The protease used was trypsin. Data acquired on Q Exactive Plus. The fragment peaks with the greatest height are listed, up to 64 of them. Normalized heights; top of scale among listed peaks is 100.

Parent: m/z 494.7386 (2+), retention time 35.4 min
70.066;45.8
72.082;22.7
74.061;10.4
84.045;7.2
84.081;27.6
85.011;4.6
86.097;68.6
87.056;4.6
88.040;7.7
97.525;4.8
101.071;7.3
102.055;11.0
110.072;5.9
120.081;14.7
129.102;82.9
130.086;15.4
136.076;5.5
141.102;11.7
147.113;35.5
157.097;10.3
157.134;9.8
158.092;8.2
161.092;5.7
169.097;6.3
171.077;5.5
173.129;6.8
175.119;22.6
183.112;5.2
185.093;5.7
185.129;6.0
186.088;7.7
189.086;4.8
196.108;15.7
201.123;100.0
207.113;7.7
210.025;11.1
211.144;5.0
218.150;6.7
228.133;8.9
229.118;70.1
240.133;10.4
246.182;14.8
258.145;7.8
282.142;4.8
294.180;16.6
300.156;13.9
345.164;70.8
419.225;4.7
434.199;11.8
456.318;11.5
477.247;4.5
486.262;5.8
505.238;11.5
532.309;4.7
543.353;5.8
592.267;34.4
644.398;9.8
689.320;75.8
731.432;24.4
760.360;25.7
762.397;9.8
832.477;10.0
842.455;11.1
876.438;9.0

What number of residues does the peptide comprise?
10 residues long.

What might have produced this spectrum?
DIAPSAGSDR (confidence 0.99)

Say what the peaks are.
175.12 = y1, 434.20 = y4, 505.24 = y5, 592.27 = y6, 689.32 = y7, 345.16 = y7^2+, 760.36 = y8, 229.12 = b2, 300.16 = b3, 158.09 = y1-NH3, 282.14 = b3-H2O, 88.04 = a1, 201.12 = a2, 141.10 = int AP-CO, 157.10 = int PS-CO, 157.13 = int IA-CO, 169.10 = int AP, 185.09 = int PS, 185.13 = int IA, 70.07 = immonium P, 86.10 = immonium L/I

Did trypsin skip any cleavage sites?
It has none.

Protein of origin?
Glycine-rich RNA-binding protein RZ1C (RZ1C, Q8RWN5), residues 252 to 261; the same sequence is also encoded elsewhere (other genes: 2).

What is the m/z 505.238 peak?
The peak at m/z 505.238 is the ion y5, which here means the last 5 residues (AGSDR), charge 1+.